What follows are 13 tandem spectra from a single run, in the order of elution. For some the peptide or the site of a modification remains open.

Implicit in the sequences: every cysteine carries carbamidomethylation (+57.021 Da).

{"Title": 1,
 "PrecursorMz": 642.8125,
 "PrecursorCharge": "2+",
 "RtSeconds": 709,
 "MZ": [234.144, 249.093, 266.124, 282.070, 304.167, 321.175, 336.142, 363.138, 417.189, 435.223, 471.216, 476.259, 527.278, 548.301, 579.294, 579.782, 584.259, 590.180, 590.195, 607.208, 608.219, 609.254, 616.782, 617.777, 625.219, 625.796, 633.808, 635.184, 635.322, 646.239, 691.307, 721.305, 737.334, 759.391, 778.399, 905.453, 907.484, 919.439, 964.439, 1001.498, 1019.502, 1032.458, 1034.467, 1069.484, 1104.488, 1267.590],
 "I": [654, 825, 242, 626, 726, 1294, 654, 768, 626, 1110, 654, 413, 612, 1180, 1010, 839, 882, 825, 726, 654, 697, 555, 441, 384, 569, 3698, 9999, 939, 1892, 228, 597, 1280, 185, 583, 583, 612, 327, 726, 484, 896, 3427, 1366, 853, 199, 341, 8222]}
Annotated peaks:
234.144	y_2
266.124	b_2
321.175	y_3
363.138	b_3-NH3
417.189	b_7-NH3++
435.223	y_4
548.301	y_5
607.208	b_5-NH3
633.808	parent-H2O++
759.391	y_7-NH3
905.453	y_8
964.439	b_8
1001.498	y_9-H2O
1019.502	y_9
1034.467	b_9-NH3
Call: QHNQ(+0.98)DLINSSK [fairly high] / QHN(+0.98)QDLINSSK [very low]

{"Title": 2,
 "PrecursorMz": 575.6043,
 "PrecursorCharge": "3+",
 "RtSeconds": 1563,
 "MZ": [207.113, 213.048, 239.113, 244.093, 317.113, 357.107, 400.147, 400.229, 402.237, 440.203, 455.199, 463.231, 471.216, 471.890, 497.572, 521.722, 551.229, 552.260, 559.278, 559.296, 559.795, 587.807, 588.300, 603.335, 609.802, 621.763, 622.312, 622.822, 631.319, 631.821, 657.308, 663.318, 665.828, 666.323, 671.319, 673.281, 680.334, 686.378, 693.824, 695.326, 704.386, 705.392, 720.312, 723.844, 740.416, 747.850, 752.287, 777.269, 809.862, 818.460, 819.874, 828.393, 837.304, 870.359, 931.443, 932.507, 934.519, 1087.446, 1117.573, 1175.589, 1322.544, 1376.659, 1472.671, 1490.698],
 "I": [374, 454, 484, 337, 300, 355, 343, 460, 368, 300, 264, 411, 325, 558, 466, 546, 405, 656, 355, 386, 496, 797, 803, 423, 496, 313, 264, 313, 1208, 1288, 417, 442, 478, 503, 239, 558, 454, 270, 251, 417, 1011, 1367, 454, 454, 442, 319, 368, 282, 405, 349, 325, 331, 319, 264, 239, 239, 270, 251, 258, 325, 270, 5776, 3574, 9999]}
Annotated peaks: none
Call: none found

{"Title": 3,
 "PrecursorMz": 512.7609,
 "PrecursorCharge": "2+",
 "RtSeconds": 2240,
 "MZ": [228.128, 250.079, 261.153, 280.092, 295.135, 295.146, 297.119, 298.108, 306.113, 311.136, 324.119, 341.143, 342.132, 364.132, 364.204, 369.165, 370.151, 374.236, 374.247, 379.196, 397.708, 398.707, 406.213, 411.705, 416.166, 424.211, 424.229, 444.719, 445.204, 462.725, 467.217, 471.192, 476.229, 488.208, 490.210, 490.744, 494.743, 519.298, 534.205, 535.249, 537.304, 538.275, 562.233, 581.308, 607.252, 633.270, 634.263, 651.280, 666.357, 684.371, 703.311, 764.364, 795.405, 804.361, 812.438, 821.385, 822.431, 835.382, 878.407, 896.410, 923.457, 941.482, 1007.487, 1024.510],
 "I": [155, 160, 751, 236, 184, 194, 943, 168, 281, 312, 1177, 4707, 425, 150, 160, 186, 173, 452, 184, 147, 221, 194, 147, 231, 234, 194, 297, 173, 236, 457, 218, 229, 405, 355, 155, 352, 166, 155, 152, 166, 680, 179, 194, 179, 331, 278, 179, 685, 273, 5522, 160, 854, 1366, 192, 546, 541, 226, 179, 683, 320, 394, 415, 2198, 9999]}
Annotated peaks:
261.153	y_3
324.119	b_3-NH3
341.143	b_3
374.236	y_4
462.725	y_8-NH3++
471.192	b_4-NH3
488.208	b_4
537.304	y_5
633.270	b_5-H2O
634.263	b_5-NH3
651.280	b_5
684.371	y_6
764.364	b_6
795.405	y_7-NH3
804.361	b_7-NH3
812.438	y_7
821.385	b_7
878.407	b_8
923.457	y_8-H2O
941.482	y_8
1024.510	parent
Call: T(-18.01)EQFYLGGK [fairly high]

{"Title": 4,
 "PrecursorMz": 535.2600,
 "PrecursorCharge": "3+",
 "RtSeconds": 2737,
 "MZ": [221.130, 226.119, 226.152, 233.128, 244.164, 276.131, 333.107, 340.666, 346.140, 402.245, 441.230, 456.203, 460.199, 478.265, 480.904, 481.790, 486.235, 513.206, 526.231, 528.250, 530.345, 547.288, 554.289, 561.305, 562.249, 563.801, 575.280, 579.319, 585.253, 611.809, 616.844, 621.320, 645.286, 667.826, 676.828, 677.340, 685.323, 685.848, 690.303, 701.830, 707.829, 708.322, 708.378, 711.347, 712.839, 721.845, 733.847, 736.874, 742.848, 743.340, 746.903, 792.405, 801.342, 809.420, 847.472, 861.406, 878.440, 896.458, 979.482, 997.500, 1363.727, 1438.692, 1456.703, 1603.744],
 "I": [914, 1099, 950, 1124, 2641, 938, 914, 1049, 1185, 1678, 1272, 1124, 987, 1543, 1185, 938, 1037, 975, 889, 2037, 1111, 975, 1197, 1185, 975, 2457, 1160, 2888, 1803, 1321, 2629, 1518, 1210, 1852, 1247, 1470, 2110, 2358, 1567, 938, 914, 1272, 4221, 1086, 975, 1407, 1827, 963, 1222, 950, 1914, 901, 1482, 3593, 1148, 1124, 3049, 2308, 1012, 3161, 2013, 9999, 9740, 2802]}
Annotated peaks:
244.164	y_2
346.140	b_3-H2O
478.265	y_4
486.235	y_13+++
554.289	y_10-H2O++
561.305	y_5
611.809	y_11-H2O++
676.828	y_12-NH3++
685.323	y_12++
690.303	b_6-H2O
708.322	b_6
708.378	y_6
792.405	y_7-NH3
809.420	y_7
878.440	y_8-H2O
896.458	y_8
979.482	y_9-H2O
997.500	y_9
1438.692	y_13-H2O
1456.703	y_13
Call: FSEDKTSTFT(-18.01)FSPK [low] / FSEDKTST(-18.01)FTFSPK [very low]

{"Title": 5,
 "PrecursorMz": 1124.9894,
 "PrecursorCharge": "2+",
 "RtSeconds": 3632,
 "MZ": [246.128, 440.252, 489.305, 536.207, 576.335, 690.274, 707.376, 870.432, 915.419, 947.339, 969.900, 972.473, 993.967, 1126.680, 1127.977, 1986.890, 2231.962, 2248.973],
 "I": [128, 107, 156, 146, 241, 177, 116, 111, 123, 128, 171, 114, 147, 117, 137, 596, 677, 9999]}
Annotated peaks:
489.305	y_4
536.207	b_4
576.335	y_5
707.376	y_6
870.432	y_7
947.339	b_8-NH3
993.967	y_17++
1986.890	y_17
2248.973	parent
Call: MMCLN(+0.98)GQQGEQTYMSTLQK [medium] / MMCLNGQQ(+0.98)GEQTYMSTLQK [very low] / MMCLNGQ(+0.98)QGEQTYMSTLQK [very low]

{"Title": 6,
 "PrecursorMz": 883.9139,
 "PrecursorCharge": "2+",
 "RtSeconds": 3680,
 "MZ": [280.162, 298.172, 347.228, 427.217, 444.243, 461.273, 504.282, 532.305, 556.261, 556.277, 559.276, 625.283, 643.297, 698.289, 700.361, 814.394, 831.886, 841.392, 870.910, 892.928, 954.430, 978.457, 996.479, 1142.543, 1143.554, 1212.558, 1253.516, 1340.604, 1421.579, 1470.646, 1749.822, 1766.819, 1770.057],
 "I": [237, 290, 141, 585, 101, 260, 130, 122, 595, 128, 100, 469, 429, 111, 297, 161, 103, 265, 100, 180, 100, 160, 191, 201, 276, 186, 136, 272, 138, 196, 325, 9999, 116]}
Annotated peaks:
280.162	b_3-H2O
298.172	b_3
347.228	y_3
427.217	b_4
444.243	y_4-NH3
461.273	y_4
532.305	y_5
556.261	b_5
625.283	b_6
700.361	y_7-NH3
814.394	y_8-H2O
831.886	y_15-NH3++
978.457	y_9-NH3
1142.543	y_10
1143.554	y_10 M+1
1340.604	y_12
1766.819	parent
Call: SPIEES(-18.01)FYDNAANLSK [very low] / SPIEESFYD(-18.01)NAANLSK [very low]

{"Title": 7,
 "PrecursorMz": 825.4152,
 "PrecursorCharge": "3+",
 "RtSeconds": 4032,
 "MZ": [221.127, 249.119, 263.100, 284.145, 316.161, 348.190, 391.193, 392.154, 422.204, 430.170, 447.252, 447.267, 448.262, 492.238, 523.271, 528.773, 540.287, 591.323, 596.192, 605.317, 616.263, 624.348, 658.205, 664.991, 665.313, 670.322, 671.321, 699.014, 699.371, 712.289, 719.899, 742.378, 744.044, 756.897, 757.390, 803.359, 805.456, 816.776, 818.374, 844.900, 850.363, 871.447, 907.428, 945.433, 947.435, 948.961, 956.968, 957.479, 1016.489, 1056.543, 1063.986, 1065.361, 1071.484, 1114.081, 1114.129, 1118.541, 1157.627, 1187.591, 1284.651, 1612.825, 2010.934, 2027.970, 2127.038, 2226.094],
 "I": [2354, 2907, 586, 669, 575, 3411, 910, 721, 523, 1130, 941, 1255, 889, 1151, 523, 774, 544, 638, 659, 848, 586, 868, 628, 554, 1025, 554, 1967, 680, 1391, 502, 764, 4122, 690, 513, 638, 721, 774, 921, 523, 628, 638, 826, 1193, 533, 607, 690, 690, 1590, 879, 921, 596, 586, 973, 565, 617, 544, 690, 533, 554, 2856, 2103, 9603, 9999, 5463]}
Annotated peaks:
221.127	a_2
249.119	b_2
348.190	b_3
391.193	y_3
492.238	y_4
528.773	y_9++
605.317	y_5
699.371	y_12++
742.378	y_6
945.433	b_9-NH3
956.968	y_17++
1056.543	y_9
1284.651	y_11
1612.825	y_14
Call: TFVVNGDQTNLEVNSIHLTESR selected as M+1 [low] / TFVVN(+0.98)GDQTNLEVNSIHLTESR [very low]

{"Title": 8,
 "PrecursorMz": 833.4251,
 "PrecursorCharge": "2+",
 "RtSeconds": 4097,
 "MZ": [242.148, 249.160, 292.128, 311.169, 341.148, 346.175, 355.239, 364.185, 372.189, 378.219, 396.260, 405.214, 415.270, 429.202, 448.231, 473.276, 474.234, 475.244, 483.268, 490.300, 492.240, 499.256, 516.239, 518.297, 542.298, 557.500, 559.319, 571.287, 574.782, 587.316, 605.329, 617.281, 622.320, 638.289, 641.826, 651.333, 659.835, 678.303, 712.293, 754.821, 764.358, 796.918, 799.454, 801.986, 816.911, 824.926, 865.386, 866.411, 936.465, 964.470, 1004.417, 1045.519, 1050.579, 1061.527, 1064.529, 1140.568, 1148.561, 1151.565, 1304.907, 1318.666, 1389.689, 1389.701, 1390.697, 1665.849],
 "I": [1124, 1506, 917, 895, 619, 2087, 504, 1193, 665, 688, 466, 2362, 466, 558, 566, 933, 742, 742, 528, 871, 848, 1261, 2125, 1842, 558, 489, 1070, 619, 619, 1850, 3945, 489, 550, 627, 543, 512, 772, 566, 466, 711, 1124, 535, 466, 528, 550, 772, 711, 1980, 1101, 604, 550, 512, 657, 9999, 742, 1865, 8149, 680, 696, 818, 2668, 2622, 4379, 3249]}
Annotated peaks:
242.148	AGL internal
249.160	a_2
292.128	YAG internal
341.148	y_3-NH3
405.214	b_4
490.300	a_5
516.239	y_5
518.297	b_5
574.782	y_11++
587.316	b_6-H2O
605.329	b_6
622.320	y_12-H2O++
659.835	y_13++
764.358	y_7
964.470	y_9
1061.527	y_10
1148.561	y_11
1318.666	y_13
1389.701	y_14
1390.697	y_14 M+1
1665.849	parent
Call: LYAGLSPVTFTSAD(-18.01)NK [medium] / LYAGLSPVTFTS(-18.01)ADNK [very low]

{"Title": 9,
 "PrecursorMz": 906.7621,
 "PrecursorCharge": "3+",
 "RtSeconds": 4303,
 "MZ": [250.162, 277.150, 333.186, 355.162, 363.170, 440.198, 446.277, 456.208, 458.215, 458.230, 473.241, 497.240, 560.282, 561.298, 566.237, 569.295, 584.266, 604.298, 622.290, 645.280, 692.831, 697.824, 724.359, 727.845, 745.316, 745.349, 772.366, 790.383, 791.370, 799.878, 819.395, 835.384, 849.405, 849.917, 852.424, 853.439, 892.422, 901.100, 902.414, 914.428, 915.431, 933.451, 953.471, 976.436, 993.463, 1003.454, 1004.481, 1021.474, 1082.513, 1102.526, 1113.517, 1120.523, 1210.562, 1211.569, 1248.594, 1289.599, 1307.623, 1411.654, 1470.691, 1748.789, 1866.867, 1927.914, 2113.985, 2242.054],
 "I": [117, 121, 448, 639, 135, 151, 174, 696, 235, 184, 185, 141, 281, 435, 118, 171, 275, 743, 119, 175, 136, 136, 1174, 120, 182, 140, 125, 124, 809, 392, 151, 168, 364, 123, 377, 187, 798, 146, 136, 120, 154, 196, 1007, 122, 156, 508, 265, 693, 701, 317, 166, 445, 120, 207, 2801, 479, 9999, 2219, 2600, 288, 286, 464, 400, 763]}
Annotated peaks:
277.150	b_2
333.186	y_3
355.162	PQE internal
446.277	y_4
456.208	PQET internal
561.298	y_5
584.266	PQETQ internal
724.359	y_6
791.370	b_6
799.878	y_13++
835.384	y_7-NH3
849.405	y_14++
852.424	y_7
892.422	b_7
901.100	parent-NH3+++
953.471	y_8
993.463	a_8
1003.454	b_8-H2O
1021.474	b_8
1082.513	y_9
1102.526	b_9-H2O
1120.523	b_9
1210.562	y_10
1248.594	b_10
1289.599	y_11-H2O
1307.623	y_11
1411.654	b_11
1470.691	y_12
1748.789	b_14-NH3
1866.867	b_15
1927.914	y_16
2113.985	y_17
2242.054	y_18
Call: LYAQ(+0.98)QWTEVQYPQETQYDLTGR [low] / LYAQQ(+0.98)WTEVQYPQETQYDLTGR [very low]

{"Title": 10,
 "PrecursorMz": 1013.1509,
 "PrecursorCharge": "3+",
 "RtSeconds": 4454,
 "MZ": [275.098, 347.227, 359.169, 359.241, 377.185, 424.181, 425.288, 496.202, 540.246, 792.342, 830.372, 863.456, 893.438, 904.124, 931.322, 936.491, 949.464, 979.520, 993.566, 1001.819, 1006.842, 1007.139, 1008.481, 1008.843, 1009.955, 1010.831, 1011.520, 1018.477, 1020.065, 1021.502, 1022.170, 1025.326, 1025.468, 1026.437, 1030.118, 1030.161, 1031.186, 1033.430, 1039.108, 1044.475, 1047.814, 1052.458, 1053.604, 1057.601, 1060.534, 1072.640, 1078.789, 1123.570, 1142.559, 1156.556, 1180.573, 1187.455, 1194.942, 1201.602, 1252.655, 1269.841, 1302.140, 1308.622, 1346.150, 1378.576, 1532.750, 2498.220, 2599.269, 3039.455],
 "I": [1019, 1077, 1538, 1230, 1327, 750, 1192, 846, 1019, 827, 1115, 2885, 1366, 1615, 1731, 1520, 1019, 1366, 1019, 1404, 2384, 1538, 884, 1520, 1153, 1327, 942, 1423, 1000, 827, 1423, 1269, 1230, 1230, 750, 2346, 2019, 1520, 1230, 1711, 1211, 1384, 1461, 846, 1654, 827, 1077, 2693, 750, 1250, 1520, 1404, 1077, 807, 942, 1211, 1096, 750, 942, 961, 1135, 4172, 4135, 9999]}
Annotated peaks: none
Call: not identified

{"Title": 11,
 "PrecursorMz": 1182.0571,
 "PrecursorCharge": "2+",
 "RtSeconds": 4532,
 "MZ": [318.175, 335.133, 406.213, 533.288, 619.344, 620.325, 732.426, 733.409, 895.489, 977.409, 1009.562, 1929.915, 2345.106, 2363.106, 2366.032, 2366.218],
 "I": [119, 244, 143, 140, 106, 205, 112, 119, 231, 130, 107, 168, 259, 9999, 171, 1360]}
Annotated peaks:
318.175	y_3
335.133	b_4
619.344	y_6
732.426	y_7
895.489	y_8
1929.915	y_18
2363.106	parent
Call: GGYGVTGN(+0.98)DSSPDFLYLSTIGNK [very low] / GGYGVTGNDSSPDFLYLSTIGN(+0.98)K [very low]

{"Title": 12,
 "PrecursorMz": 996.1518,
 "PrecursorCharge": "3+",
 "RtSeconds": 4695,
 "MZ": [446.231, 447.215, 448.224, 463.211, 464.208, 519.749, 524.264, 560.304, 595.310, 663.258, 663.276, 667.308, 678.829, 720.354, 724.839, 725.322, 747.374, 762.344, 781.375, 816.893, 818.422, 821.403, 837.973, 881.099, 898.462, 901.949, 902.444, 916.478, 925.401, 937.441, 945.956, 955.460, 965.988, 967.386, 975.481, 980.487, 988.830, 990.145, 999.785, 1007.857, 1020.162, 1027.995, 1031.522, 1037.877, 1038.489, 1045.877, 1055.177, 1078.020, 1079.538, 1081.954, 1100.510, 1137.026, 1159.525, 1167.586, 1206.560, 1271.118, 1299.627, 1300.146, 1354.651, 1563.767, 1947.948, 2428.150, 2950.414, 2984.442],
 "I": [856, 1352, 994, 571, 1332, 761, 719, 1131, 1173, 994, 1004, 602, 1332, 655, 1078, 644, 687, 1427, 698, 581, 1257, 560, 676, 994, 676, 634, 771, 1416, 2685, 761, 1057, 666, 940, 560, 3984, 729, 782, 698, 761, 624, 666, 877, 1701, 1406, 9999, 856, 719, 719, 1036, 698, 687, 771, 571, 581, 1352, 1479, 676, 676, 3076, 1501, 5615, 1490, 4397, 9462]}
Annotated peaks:
463.211	b_7++
519.749	b_8++
560.304	y_6
595.310	PTDPLA internal
663.276	b_5
667.308	b_11-H2O++
724.839	b_12++
762.344	b_6
781.375	b_13++
816.893	b_14++
818.422	y_16++
898.462	y_9-H2O
916.478	y_9
925.401	b_7
990.145	parent-H2O+++
1031.522	y_20++
1038.489	b_8
1079.538	y_10
1100.510	b_19++
1354.651	y_13
Call: REDDFVYLPTDPLASTSYENILGGN(+0.98)AK [fairly high] / REDDFVYLPTDPLASTSYEN(+0.98)ILGGNAK [very low]

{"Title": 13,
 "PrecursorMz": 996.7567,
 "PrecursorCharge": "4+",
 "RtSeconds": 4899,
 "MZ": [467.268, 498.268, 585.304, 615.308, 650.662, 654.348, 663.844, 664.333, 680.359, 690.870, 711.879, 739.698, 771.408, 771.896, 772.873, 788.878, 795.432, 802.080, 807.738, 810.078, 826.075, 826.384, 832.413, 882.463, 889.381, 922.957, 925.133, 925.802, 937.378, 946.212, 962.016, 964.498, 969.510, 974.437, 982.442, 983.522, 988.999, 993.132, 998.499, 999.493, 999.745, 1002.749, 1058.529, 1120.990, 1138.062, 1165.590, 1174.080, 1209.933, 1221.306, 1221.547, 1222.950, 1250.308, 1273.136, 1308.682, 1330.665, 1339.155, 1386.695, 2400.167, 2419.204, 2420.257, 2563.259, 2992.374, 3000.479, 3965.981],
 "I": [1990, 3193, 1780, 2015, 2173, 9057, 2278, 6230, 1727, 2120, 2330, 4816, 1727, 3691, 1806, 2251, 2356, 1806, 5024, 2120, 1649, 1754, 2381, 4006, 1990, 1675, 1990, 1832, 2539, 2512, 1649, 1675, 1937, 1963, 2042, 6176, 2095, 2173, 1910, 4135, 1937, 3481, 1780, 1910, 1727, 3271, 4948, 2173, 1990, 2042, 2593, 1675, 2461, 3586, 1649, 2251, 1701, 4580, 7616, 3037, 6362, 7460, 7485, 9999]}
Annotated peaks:
498.268	y_4
585.304	y_5
654.348	y_12++
663.844	b_13++
664.333	b_6
795.432	y_7
882.463	y_8
983.522	y_9
1165.590	b_22-NH3++
1174.080	b_22++
1273.136	b_25-NH3++
1308.682	b_13-H2O
2400.167	b_23-H2O
3000.479	b_29
Call: TTVTNFGLAHVANVDPFYNTALAGSNPNLTSPLSFGFK selected as M+1 [low] / TTVTNFGLAHVANVDPFYNTALAGSNPN(+0.98)LTSPLSFGFK [very low]

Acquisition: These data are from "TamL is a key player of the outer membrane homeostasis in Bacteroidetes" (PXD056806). Source species: Flavobacterium johnsoniae. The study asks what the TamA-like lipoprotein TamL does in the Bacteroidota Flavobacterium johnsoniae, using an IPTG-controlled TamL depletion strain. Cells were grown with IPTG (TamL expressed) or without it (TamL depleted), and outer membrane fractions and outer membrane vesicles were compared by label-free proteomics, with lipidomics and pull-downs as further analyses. The sample: medium: CYE medium. Protein digestion was performed with trypsin. Tandem mass spectra were obtained on timsTOF Pro.